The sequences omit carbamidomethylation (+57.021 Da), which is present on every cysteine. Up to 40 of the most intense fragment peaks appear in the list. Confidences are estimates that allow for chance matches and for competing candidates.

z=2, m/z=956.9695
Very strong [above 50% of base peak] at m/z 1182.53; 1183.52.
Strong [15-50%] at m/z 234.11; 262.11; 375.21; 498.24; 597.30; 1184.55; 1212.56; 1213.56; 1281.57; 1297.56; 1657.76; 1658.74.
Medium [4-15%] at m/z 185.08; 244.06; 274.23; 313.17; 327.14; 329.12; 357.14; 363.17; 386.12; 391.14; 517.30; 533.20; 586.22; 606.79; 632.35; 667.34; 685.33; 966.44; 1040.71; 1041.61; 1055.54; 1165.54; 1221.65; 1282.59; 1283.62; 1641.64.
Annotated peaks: -
Putative peptide: unassigned

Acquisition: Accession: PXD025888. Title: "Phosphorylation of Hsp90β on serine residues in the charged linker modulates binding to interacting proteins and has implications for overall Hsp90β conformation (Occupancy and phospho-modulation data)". The sample was taken from Homo sapiens. Spectra were acquired on Orbitrap Fusion. Fragments were measured at unit resolution, so match them within 0.5 m/z.